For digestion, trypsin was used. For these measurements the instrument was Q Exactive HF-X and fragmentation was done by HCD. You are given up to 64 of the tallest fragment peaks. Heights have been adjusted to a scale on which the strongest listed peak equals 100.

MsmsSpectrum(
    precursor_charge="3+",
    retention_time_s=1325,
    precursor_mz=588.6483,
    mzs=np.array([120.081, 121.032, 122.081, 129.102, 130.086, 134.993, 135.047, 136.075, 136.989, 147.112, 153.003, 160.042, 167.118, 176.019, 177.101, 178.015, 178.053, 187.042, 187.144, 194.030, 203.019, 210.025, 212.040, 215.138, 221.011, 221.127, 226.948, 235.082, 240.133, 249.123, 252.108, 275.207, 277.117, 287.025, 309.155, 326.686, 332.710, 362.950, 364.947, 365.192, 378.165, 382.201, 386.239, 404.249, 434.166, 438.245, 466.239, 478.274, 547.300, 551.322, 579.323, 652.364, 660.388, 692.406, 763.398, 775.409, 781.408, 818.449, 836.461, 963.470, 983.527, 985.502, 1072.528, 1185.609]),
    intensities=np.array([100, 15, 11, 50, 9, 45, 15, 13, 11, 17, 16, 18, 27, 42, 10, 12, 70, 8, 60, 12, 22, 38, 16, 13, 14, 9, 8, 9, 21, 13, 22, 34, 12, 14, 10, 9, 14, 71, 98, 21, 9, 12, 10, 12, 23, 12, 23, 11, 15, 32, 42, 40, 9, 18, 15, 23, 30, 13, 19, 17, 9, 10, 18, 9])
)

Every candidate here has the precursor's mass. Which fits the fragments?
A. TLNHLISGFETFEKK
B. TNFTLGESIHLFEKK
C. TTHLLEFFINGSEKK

Choose A, TLNHLISGFETFEKK. Matches (b and y ions) = 17 for A, 6 for B and 4 for C.

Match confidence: confident
Fragment annotation: immonium F = 120.08; y1-H2O = 129.10; y1-NH3 = 130.09; y1 = 147.11; a2 = 187.14; b2 = 215.14; y2 = 275.21; y5++ = 326.69; int. LNH = 365.19; int. FET = 378.17; y6-H2O++ = 382.20; y3-H2O = 386.24; y3 = 404.25; a4 = 438.25; b4 = 466.24; int. LNHL = 478.27; y4 = 551.32; b5 = 579.32; y5 = 652.36; b6 = 692.41; y6-H2O = 763.40; y13++ = 775.41; y6 = 781.41; b8-H2O = 818.45; b8 = 836.46; b9 = 983.53; y8 = 985.50; y9 = 1072.53; y10 = 1185.61